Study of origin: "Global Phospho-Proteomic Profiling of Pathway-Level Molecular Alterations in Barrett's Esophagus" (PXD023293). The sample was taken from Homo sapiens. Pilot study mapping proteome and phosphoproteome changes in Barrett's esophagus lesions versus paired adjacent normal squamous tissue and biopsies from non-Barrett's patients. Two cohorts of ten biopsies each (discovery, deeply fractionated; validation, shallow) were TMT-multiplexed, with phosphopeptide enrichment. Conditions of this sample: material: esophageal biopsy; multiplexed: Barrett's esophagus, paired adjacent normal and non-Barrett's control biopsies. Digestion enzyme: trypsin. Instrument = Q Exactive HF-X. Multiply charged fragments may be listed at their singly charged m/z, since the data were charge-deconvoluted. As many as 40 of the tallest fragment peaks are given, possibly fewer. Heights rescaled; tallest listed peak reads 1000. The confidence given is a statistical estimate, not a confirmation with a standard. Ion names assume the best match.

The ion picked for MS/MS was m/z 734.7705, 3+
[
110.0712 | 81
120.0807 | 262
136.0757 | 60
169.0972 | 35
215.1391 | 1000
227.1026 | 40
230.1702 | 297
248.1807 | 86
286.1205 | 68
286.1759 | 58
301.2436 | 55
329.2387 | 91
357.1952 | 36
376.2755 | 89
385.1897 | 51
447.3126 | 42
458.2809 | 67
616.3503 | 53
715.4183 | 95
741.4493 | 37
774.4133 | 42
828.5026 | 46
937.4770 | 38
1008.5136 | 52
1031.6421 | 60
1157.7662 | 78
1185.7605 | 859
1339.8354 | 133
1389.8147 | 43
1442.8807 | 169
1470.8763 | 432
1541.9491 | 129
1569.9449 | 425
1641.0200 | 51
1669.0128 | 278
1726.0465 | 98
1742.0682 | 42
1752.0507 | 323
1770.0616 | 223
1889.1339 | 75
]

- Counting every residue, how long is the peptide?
  A total of 17 residues.

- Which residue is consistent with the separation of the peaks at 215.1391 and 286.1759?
  Subtraction gives 71.0368, which matches the residue mass of alanine (A) (71.0371).

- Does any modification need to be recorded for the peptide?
  Yes - a TMT 6/10/11-plex tag on the N-terminus and a TMT 6/10/11-plex tag on K7.

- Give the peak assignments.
  120.0807 [Imm-F], 169.0972 [AP internal], 215.1391 [y2], 230.1702 [tag ion], 286.1205 [PGM internal], 286.1759 [y3], 301.2436 [a1], 329.2387 [b1], 385.1897 [PGMV internal], 458.2809 [b2], 616.3503 [b4], 715.4183 [b5], 828.5026 [b6], 1157.7662 [a7], 1185.7605 [b7], 1339.8354 [b9], 1442.8807 [a10], 1470.8763 [b10], 1541.9491 [a11], 1569.9449 [b11], 1641.0200 [a12], 1669.0128 [b12], 1742.0682 [a13], 1752.0507 [b13-H2O], 1770.0616 [b13]

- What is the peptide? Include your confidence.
  - [+229.1629]-VETGVLK[+229.1629]PGMVVTFAPV [99%]

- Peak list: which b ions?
  b1, b2, b4, b5, b6, b7, b9, b10, b11, b12 and b13.

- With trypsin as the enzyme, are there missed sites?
  None.